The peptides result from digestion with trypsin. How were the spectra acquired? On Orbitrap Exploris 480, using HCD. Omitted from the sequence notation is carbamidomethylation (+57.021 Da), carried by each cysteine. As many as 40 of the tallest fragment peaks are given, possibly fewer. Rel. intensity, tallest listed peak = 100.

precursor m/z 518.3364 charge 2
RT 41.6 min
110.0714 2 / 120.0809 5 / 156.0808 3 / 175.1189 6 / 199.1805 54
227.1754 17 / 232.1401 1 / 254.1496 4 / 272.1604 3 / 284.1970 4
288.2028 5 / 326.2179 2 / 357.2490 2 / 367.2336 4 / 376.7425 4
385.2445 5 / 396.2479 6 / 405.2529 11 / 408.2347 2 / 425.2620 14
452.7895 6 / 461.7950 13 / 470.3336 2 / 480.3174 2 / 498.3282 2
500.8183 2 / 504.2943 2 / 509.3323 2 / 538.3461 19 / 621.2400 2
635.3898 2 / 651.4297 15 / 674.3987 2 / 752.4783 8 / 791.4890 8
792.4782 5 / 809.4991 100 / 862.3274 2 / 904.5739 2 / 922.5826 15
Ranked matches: {"LLGTLIHLR": "high, 99%"}
Modified residues: none | Precursor error: -1.7 ppm | Share of listed intensity explained: 94% | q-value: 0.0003 | Precursor neutral mass: 1034.658 Da | Residues the ladder does not order: none
Annotated peaks: 175.1189 = y1 +R, 288.2028 = y2 +L, 425.2620 = y3 +H, 538.3461 = y4 +I, 651.4297 = y5 +L, 326.2179 = y5++, 752.4783 = y6 +T, 376.7425 = y6++, 809.4991 = y7 +G, 405.2529 = y7++, 922.5826 = y8 +L, 461.7950 = y8++, 227.1754 = b2 +LL, 284.1970 = b3 +G, 385.2445 = b4 +T, 498.3282 = b5 +L, 408.2347 = y3-NH3, 791.4890 = y7-H2O, 792.4782 = y7-NH3, 396.2479 = y7-H2O++, 904.5739 = y8-H2O, 452.7895 = y8-H2O++, 367.2336 = b4-H2O, 480.3174 = b5-H2O, 199.1805 = a2, 357.2490 = a4, 470.3336 = a5, 509.3323 = precursor-H2O++, 254.1496 = internal LGT-H2O, 272.1604 = internal LGT, 110.0714 = Imm-H